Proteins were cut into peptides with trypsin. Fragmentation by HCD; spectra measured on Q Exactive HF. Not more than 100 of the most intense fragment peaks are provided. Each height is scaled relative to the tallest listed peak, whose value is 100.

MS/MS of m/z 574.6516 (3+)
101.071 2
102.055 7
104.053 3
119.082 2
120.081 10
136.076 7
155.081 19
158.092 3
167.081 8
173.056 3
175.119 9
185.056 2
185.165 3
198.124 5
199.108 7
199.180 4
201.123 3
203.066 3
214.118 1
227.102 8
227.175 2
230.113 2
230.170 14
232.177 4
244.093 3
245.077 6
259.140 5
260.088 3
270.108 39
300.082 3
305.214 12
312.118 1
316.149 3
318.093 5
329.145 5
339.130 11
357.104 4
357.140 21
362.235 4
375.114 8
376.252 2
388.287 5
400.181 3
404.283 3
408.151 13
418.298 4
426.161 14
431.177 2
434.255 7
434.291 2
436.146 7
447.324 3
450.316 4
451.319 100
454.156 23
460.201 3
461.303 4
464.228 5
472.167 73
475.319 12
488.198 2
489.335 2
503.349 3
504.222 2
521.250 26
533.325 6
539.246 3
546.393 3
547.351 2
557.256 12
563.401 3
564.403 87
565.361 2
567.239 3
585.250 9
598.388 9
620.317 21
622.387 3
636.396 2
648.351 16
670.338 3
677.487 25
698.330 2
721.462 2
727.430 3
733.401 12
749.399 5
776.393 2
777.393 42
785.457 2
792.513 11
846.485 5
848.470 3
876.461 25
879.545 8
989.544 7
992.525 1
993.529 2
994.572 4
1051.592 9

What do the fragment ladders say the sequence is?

At charge 3+, a precursor m/z of 574.6516 gives a neutral mass of 1720.933 Da.

Starting from water plus a proton (19.018), the y series reads from the C-terminus:
y1 175.119: +156.101 = R
y ion 464.228: +289.109 = a stretch that the mass alone does not identify
y ion 521.250: +57.022 = G
y ion 620.317: +99.067 = V
y ion 733.401: +113.084 = L/I
y ion 846.485: +113.084 = L/I
What is left from the last y ion to MH+: 875.46 = a stretch that the mass alone does not identify

b ions in order from the N-terminus, measured from a proton (1.007):
b1 434.255: +433.248 = E with the terminal +304.21
b2 533.325: +99.070 = V
b3 648.351: +115.026 = D
b4 777.393: +129.042 = E
b5 876.461: +99.068 = V
b6 989.544: +113.083 = L/I

Together the steps give (+304.21)-EVDEVLLVG[289.109]R, with each open stretch written as its mass. L stands for leucine or isoleucine, which have the same mass.

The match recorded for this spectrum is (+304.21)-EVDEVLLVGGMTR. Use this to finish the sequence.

289.109 = GMT (calculated 289.110)
Its calculated mass is 1720.935 Da, and the precursor gives 1720.933.

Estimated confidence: very high
Ions assigned: 175.119 is y1; 464.228 is y4; 521.250 is y5; 620.317 is y6; 733.401 is y7; 846.485 is y8; 434.255 is b1; 533.325 is b2; 648.351 is b3; 777.393 is b4; 876.461 is b5; 989.544 is b6; 158.092 is y1-NH3; 259.140 is y2-NH3; 504.222 is y5-NH3; 749.399 is a4; 848.470 is a5; 214.118 is internal VGG; 102.055 is imm E; 104.053 is imm M; 305.214 is whole tag